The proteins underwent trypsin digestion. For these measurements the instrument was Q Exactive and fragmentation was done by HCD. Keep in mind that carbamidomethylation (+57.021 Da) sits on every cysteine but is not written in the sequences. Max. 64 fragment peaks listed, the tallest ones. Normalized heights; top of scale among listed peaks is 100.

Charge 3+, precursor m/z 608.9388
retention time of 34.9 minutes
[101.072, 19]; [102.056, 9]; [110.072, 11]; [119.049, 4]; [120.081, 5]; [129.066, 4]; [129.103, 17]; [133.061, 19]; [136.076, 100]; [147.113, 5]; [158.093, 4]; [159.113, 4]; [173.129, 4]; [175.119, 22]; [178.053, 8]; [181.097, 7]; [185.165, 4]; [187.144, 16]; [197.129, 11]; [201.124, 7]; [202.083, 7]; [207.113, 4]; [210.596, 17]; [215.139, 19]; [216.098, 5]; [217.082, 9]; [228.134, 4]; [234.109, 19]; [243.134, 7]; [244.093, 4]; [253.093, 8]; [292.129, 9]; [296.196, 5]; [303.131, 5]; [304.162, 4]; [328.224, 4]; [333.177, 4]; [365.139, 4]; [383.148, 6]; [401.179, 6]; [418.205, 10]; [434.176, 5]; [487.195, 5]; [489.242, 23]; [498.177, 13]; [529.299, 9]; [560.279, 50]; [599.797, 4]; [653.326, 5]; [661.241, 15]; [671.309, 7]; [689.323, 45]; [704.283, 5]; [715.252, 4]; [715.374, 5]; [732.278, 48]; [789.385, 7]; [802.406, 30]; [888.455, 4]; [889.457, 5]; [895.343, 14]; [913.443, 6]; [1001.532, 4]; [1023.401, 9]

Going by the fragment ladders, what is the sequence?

A precursor at m/z 608.9388 with charge 3+ means a neutral mass of 1823.795 Da.

Stepping through the y ions from the C-terminus, beginning from water plus a proton (19.018):
y1 175.119: +156.101 = R
y2 304.162: +129.043 = E
y3 418.205: +114.043 = N
y4 489.242: +71.037 = A
y5 560.279: +71.037 = A
y6 689.323: +129.044 = E
y7 802.406: +113.083 = L/I
From the last y ion up to MH+: 1022.40 = unidentified residues

b series, read from the N-terminus, beginning at a proton (1.007):
b? 383.148: +382.141 = unidentified residues
b? 498.177: +115.029 = D
b? 661.241: +163.064 = Y
b? 732.278: +71.037 = A
b? 895.343: +163.065 = Y
b? 1023.401: +128.058 = Q

These steps get as far as [gap 382.141]DYAYQLEAANER, leaving the gaps open. Any L could be I.

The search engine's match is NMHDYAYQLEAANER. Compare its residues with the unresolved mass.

382.141 = NMH (calculated 382.142)
Whole peptide: calculated 1823.790 Da, measured 1823.795.

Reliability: secure
Peak identities: y1 +R = 175.119, y2 +E = 304.162, y3 +N = 418.205, y4 +A = 489.242, y5 +A = 560.279, y6 +E = 689.323, y7 +L = 802.406, b3 +NMH = 383.148, b4 +D = 498.177, b5 +Y = 661.241, b6 +A = 732.278, b7 +Y = 895.343, b8 +Q = 1023.401, y1-NH3 = 158.093, y3-NH3 = 401.179, y6-H2O = 671.309, y8-NH3 = 913.443, b3-H2O = 365.139, b6-NH3 = 715.252, a6 = 704.283, internal LE-CO = 215.139, internal NE-CO = 216.098, internal LE = 243.134, internal NE = 244.093, internal HD = 253.093, internal YQ = 292.129, internal HDYA = 487.195, Q immonium = 101.072, E immonium = 102.056, H immonium = 110.072, Y immonium = 136.076